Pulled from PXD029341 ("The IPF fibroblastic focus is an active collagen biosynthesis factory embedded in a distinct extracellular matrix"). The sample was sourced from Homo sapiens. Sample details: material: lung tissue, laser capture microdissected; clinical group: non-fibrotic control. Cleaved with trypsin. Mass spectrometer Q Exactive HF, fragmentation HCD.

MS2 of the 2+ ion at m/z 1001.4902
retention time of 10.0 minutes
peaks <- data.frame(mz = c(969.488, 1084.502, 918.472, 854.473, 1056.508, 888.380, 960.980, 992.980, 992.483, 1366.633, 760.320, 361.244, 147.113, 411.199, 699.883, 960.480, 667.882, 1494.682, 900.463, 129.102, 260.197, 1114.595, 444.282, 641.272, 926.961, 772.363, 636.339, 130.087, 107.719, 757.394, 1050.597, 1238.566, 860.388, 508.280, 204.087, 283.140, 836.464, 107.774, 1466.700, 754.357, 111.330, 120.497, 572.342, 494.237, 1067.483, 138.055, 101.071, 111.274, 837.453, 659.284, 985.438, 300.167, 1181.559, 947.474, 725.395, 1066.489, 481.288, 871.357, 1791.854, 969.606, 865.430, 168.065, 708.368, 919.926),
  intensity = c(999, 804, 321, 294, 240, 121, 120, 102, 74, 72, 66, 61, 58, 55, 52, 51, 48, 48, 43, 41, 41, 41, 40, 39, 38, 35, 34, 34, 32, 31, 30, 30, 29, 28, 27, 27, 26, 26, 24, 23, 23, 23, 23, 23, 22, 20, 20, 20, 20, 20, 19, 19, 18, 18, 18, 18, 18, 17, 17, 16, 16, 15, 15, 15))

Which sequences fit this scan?
SGQSEDRQPVPGQQM[+15.9949]TLK, confident

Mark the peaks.
101.071 imm. Q, 129.102 y1-H2O, 130.087 y1-NH3, 147.113 y1, 260.197 y2, 283.140 PGQ internal, 361.244 y3, 411.199 PGQQ internal, 444.282 y4-CH4SO, 481.288 RQPV internal, 508.280 y4, 572.342 y5-CH4SO, 636.339 y5, 659.284 PGQQM[+15.9949]T internal, 667.882 y12-CH4SO 2+, 699.883 y12 2+, 725.395 y13-CH4SO 2+, 757.394 y13 2+, 760.320 b7, 854.473 y8-CH4SO, 860.388 a8, 865.430 y15 2+, 871.357 b8-NH3, 888.380 b8, 900.463 y8-H2O, 918.472 y8, 919.926 b17-NH3 2+, 969.488 precursor-CH4SO 2+, 985.438 b9, 992.483 precursor-H2O 2+, 992.980 precursor-NH3 2+, 1050.597 y10-CH4SO, 1056.508 a10, 1066.489 b10-H2O, 1067.483 b10-NH3, 1084.502 b10, 1114.595 y10, 1181.559 b11, 1238.566 b12, 1366.633 b13, 1466.700 a14, 1494.682 b14, 1791.854 b17-CH4SO

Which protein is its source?
Complement C3 (C3, P01024), residues 567 to 584.

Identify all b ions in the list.
b7, b8, b9, b10, b11, b12, b13 and b14.

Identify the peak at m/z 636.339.
The peak at m/z 636.339 comes from y5, that is, the last 5 residues (QMTLK), charge 1+.